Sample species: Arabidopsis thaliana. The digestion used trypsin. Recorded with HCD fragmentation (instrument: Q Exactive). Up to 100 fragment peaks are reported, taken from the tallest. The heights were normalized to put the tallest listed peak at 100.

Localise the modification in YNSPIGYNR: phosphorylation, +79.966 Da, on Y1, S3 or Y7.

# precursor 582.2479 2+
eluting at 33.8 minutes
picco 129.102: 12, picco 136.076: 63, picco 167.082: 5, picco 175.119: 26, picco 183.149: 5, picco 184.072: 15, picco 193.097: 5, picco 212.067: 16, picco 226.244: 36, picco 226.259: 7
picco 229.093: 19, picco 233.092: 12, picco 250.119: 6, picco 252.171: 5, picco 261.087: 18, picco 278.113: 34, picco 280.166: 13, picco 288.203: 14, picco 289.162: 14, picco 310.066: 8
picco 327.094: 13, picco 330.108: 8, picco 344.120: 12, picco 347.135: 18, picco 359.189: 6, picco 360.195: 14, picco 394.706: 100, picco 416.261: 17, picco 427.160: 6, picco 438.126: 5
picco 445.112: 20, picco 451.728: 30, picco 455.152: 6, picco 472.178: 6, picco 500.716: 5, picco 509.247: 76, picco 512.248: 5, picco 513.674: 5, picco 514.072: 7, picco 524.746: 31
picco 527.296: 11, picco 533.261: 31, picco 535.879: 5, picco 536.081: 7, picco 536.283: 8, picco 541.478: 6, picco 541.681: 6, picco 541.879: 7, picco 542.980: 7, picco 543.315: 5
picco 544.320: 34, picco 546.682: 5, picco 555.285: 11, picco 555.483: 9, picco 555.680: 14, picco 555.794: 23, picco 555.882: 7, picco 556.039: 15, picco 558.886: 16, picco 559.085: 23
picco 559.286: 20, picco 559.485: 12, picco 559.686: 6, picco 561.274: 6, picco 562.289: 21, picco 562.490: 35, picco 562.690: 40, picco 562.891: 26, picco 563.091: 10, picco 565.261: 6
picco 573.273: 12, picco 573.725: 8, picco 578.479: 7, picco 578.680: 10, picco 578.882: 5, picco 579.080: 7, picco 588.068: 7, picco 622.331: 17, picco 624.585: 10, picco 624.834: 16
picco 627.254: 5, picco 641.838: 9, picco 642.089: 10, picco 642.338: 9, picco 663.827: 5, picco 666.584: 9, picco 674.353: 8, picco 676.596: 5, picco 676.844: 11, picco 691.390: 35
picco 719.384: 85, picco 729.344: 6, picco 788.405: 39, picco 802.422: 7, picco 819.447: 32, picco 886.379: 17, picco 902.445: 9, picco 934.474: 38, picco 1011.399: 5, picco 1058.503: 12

It sits on S3: YNS[+79.9663]PIGYNR. Looking at b2 at 278.113, y8 2+ at 500.716 and y7 at 886.379, the match is with S3, not with Y1. The fragment evidence, b3 at 445.112, y4 at 509.247 and y6 at 719.384, agrees with S3 but not with Y7.

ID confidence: 0.99
Annotation:
imm. Y	136.076
y1	175.119
a2	250.119
b2-NH3	261.087
b2	278.113
y2	289.162
b3-H3PO4	347.135
y6 2+	360.195
y7-H3PO4 2+	394.706
b3	445.112
y8-H3PO4 2+	451.728
y8 2+	500.716
y4	509.247
parent-H3PO4 2+	533.261
y5	622.331
y6	719.384
y7-H3PO4	788.405
y7	886.379
y8-H3PO4	902.445